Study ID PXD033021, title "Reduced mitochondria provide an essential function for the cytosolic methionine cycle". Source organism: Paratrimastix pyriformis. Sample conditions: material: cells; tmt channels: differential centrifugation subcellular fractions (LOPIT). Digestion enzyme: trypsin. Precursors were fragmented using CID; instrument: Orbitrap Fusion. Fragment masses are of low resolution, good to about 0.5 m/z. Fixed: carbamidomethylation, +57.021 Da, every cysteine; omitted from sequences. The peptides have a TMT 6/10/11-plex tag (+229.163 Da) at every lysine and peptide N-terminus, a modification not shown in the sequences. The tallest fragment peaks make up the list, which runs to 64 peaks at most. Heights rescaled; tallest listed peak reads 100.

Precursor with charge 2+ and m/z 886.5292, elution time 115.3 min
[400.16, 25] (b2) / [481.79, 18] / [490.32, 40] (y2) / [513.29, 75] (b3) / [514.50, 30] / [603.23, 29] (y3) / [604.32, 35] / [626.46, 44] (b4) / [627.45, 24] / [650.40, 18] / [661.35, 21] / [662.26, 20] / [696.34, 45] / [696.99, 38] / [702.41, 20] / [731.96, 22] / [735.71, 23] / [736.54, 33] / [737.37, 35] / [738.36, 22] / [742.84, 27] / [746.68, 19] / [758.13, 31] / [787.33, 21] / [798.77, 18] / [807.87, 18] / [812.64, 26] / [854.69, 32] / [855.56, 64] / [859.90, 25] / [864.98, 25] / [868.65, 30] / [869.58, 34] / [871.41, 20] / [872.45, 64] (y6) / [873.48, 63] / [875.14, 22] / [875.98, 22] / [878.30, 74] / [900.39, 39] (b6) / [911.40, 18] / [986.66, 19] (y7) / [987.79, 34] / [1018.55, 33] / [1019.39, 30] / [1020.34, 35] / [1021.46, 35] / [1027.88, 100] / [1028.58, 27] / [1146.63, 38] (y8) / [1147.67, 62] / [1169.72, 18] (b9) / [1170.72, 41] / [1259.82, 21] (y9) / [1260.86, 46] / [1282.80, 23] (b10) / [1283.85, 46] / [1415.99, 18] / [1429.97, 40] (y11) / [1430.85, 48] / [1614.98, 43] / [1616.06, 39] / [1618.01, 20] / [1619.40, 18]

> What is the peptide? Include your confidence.
1) IGLLCNPTAINK, confident

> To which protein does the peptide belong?
Cell wall regulatory locus protein (PAPYR_3051, A0ABQ8UNN9), residues 85 to 96.

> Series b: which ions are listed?
b2, b3, b4, b6, b9 and b10.

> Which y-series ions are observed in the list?
y2, y3, y6, y7, y8, y9 and y11.